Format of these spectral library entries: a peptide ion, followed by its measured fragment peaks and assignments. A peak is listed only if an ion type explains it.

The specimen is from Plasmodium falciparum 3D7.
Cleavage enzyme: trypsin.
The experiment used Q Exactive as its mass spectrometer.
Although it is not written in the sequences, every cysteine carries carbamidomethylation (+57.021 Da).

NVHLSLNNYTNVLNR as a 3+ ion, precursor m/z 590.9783
136.0755: 927 = immonium Y
158.0925: 46 = y(1)-NH3
173.1282: 54 = internal LS-CO
175.1187: 243 = y(1)
186.1236: 201 = a(2)
201.1229: 66 = internal LS
214.1183: 93 = b(2)
216.0975: 132 = internal TN
223.1549: 92 = internal HL-CO
228.1342: 65 = internal LN
251.1497: 140 = internal HL
272.1351: 157 = y(2)-NH3
289.1613: 180 = y(2)
315.1658: 78 = internal SLN
333.1666: 166 = b(3)-H2O
338.1823: 48 = internal HLS
351.1771: 346 = b(3)
385.2191: 104 = y(3)-NH3
402.2452: 434 = y(3)
436.2658: 44 = a(4)
464.2606: 241 = b(4)
501.3134: 272 = y(4)
533.2824: 98 = b(5)-H2O
551.2927: 191 = b(5)
598.3300: 135 = y(5)-NH3
615.3560: 640 = y(5)
636.3815: 38 = a(6)
646.3660: 137 = b(6)-H2O
664.3765: 80 = b(6)
699.3707: 80 = y(6)-NH3
716.4031: 999 = y(6)
778.4182: 216 = b(7)
861.4564: 41 = y(7)-H2O
864.4687: 50 = a(8)
875.4370: 101 = b(8)-NH3
879.4670: 119 = y(7)
892.4608: 343 = b(8)
993.5120: 59 = y(8)
Conf.: firm